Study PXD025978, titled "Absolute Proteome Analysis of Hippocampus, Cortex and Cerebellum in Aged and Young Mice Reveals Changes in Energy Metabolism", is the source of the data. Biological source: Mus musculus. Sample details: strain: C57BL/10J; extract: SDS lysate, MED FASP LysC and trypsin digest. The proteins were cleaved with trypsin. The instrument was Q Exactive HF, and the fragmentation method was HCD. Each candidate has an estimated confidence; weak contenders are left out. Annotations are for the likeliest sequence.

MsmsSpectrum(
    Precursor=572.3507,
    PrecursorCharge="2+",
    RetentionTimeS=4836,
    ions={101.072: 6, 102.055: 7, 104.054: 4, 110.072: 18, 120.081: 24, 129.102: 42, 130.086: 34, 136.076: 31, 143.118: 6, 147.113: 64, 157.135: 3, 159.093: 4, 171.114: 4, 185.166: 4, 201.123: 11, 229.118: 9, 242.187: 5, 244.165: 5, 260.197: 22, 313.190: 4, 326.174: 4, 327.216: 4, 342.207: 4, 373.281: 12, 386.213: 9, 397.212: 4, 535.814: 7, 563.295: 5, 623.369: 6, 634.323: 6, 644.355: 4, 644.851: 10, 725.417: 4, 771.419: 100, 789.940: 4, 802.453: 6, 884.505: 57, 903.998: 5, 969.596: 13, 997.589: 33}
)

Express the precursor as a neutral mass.
Computed: 1142.687 Da. Method: (m/z − 1.00728) × 2.

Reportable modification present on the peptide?
No, none.

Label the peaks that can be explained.
147.113 y1; 260.197 y2; 373.281 y3; 171.114 b2; 327.216 b3; 771.419 b7; 386.213 b7^2; 884.505 b8; 997.589 b9; 129.102 y1-H2O; 130.086 y1-NH3; 242.187 y2-H2O; 143.118 a2; 969.596 a9; 201.123 LD-CO internal; 229.118 LD internal

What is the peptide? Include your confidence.
LGRICLDILK
Conf.: 0.99